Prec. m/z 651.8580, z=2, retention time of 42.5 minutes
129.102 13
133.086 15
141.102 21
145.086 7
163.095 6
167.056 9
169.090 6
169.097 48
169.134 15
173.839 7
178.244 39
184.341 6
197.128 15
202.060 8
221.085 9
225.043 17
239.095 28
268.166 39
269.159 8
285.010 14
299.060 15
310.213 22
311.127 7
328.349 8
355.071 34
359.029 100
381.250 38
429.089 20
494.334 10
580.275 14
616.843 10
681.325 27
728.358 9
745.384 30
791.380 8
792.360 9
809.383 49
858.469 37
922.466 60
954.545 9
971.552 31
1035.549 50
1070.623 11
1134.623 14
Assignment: APVLIQTSM[+15.9949]GAAK (0.99)
Modified residues: oxidation on M9 | Formula: C56H99N15O18S | Precursor error: +0.1 ppm | Matched intensity: 59% | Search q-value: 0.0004 | Protein match: Fructose-bisphosphate aldolase (fba, P0A4S1) | Species: Streptococcus pneumoniae | Observed mass: 1301.701 Da
Peak labels: 129.102: y1-H2O, 141.102: a2, 169.097: b2, 169.134: PV-CO internal, 197.128: PV internal, 268.166: b3, 310.213: PVL internal, 381.250: b4, 494.334: b5, 580.275: y6, 681.325: y7, 745.384: y8-CH4SO, 791.380: y8-H2O, 792.360: y8-NH3, 809.383: y8, 858.469: y9-CH4SO, 922.466: y9, 971.552: y10-CH4SO, 1035.549: y10, 1070.623: y11-CH4SO, 1134.623: y11

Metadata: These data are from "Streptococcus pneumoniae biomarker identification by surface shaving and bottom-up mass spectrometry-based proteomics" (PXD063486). The sample under study is from Streptococcus pneumoniae. Surface proteomics of 11 genetically diverse clinical Streptococcus pneumoniae strains, selected by pan-genome analysis, to find species-specific protein and peptide biomarkers for diagnostics and treatment targets. Each strain was surface-shaved with trypsin in three biological replicates and analysed by label-free LC-MS/MS. Experimental condition: strain: CCUG 17113; material: intact cells (surface-shaved peptides); medium: Columbia agar with 5% horse blood; time: 18 h (stationary phase); extract: trypsin surface shaving; method: Orbitrap Fusion Lumos, DDA. Enzymatic digestion was performed using trypsin.